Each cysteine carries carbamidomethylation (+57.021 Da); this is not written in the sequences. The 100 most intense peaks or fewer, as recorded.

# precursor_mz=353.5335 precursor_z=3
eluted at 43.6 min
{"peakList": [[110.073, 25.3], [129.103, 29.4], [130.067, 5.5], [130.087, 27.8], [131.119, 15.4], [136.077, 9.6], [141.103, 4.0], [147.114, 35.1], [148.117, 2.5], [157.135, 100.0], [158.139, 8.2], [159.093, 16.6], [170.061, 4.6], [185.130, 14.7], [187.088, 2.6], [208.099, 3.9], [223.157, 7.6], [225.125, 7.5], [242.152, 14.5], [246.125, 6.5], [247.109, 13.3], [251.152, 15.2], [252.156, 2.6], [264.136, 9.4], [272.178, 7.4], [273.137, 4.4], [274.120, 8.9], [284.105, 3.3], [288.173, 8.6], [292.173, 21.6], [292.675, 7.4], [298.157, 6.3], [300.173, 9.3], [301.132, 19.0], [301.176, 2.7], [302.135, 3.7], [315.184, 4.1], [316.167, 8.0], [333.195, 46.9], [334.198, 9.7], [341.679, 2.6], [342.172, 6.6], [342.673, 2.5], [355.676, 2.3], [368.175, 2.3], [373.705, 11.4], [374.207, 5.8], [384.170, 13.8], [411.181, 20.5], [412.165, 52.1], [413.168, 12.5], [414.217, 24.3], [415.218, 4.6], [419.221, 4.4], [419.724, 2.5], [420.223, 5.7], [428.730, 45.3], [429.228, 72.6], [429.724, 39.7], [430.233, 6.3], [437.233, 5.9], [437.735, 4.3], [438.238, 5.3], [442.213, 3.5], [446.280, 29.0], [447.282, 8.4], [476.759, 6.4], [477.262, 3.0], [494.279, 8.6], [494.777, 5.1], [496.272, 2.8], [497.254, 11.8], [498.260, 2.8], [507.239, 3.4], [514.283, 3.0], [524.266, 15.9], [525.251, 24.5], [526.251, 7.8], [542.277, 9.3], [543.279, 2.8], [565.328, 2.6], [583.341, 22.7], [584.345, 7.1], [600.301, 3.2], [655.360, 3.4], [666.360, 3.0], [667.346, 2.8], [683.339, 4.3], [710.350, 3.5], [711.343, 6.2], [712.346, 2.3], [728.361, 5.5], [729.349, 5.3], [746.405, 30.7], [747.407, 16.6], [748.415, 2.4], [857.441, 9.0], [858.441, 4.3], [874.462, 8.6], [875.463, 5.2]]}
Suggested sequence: ALQYHLWK (prob. 99%)
Modified residues: none
Formula: C52H75N13O11
Theoretical neutral mass: 1057.5709 Da
Matched intensity: 57%
Backbone bonds with an ion: 7 of 7
Order taken from the database: none
Fragment annotation:
157.135,a2
333.195,y2
147.114,y1
746.405,y5
129.103,y1-H2O
446.280,y3
130.087,y1-NH3
110.073,imm H
414.217,internal YHL
583.341,y4
292.173,y4++
301.132,internal YH
159.093,imm W
747.407,y5 isotope
251.152,internal HL
185.130,b2
242.152,internal LQ
373.705,y5++
334.198,y2 isotope
136.077,imm Y
300.173,internal LW
542.277,internal LQYH
857.441,y6-NH3
494.279,y7++
874.462,y6
447.282,y3 isotope
158.139,a2 isotope
316.167,y2-NH3
223.157,internal HL-CO
292.675,y4++ isotope
272.178,internal LW-CO
584.345,y4 isotope
298.157,b5-H2O++
437.233,internal HLW
374.207,y5++ isotope
875.463,y6 isotope
494.777,y7++ isotope
415.218,internal YHL isotope
273.137,internal YH-CO
858.441,y6-NH3 isotope
315.184,y2-H2O
302.135,internal YH isotope
600.301,internal YHLW
543.279,internal LQYH isotope
301.176,internal LW isotope
252.156,internal HL isotope
565.328,y4-H2O
148.117,y1 isotope
748.415,y5 2nd isotope

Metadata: The sample analysed here came from Homo sapiens. The experiment used HCD for fragmentation.